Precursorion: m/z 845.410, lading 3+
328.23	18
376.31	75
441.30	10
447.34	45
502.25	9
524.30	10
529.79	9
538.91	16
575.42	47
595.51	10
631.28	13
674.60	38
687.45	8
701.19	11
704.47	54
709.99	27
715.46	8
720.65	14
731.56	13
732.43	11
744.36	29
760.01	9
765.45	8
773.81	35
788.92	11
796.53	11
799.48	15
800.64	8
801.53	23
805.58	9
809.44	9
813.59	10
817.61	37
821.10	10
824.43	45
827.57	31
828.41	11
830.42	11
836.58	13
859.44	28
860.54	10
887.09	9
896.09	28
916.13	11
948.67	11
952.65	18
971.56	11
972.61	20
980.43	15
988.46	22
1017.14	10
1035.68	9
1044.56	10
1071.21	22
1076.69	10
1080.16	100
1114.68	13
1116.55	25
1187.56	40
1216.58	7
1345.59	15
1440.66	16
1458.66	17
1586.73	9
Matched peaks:
376.31 y1 +K(+229.16)
447.34 y2 +A
575.42 y3 +Q
704.47 y4 +E
817.61 y5 +L
948.67 y6 +M
1076.69 y7 +Q
538.91 y7²⁺
595.51 y8²⁺ +I
674.60 y10²⁺ +GT
709.99 y11²⁺ +A
773.81 y12²⁺ +Q
896.09 y14²⁺ +DE
952.65 y15²⁺ +L
1017.14 y16²⁺ +E
502.25 b4
631.28 b5 +E
744.36 b6 +L
988.46 b8 +DE
1116.55 b9 +Q
1187.56 b10 +A
1345.59 b12 +GT
1458.66 b13 +I
1586.73 b14 +Q
916.13 b16²⁺ +ML
980.43 b17²⁺ +E
1044.56 b18²⁺ +Q
1080.16 b19²⁺ +A
687.45 y4-NH3
799.48 y5-H2O
887.09 y14-H2O²⁺
1440.66 b13-H2O
971.56 b17-H2O²⁺
1035.68 b18-H2O²⁺
1071.21 b19-H2O²⁺
1216.58 a11
859.44 b7 or b15²⁺
800.64 y5-H2O 13C
Rank 1: DQEEELDEQAGTIQMLEQAK(+229.16)
Confidence: 0.99
PTMs: a TMT 6/10/11-plex tag on K20
Molecular formula: C102[13C]4H173N26[15N]O42S
Bonds covered: 14 of 19
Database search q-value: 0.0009
Protein: Unconventional myosin-XVIIIa (MYO18A, Q92614)
Taxon: Homo sapiens

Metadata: Origin (species): Homo sapiens. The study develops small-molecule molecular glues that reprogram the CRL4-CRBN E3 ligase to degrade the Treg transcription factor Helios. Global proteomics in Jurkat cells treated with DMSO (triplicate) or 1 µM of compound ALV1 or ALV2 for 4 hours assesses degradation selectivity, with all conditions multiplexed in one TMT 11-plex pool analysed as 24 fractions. The sample: run type: fraction series; strain: Jurkat; material: cells; health: T-cell acute lymphoblastic leukemia cell line; time: 4 hours; tmt channels: vehicle (DMSO) x3, ALV1 1 µM, ALV2 1 µM; fraction: 23. enzyme=trypsin. Measured on Orbitrap Fusion Lumos (CID). Expect fragment mass errors of up to 0.5 m/z.